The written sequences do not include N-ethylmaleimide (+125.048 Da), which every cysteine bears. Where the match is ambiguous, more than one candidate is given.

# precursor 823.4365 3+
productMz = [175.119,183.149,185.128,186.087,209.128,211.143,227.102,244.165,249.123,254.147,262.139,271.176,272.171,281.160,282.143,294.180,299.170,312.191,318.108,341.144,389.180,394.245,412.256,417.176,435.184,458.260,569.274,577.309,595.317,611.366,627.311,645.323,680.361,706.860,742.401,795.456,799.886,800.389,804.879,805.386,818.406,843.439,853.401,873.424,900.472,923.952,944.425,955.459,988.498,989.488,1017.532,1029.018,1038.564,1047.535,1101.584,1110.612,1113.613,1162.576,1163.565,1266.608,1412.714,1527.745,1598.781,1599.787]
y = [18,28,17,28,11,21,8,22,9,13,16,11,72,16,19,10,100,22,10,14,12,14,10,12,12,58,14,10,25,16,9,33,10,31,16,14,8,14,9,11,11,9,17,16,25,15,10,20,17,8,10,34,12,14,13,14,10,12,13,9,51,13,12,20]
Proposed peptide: QGLLPLTFADPSDYNKIHPVDK
Chance of being right: 0.99
Calculated monoisotopic mass: 2467.2747 Da | Precursor mass error: +5.2 ppm | Intensity explained: 57% | Source protein: Aconitate hydratase, mitochondrial (Aco2, Q9ER34) | Residues: 702-723 | Protein's organism: Rattus norvegicus | Observed mass: 2467.288 Da
Peaks accounted for: 183.149 (int LP-CO); 186.087 (b2); 211.143 (int LP); 249.123 (int TF); 262.139 (y2); 271.176 (a3); 281.160 (b3-H2O); 282.143 (b3-NH3); 294.180 (int PLT-H2O); 299.170 (b3); 312.191 (int PLT); 394.245 (b4-H2O); 412.256 (b4); 435.184 (int TFAD); 458.260 (y4); 577.309 (y5-H2O); 595.317 (y5); 645.323 (int PLTFAD); 706.860 (y12++); 799.886 (y14++); 800.389 (y14++ M+1); 873.424 (y15++); 923.952 (y16++); 1029.018 (y18++); 1038.564 (b10-H2O); 1113.613 (y9); 1412.714 (y12); 1527.745 (y13); 1598.781 (y14); 1599.787 (y14 M+1)

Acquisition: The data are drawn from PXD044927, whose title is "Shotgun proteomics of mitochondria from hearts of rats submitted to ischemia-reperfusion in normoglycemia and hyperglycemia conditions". Material from Rattus norvegicus was analysed. Sample details: material: cardiac mitochondria; treatment: ex vivo ischemia-reperfusion; medium: hyperglycemic Krebs-Henseleit buffer. Proteins were digested with trypsin. Spectra were acquired on Q Exactive HF.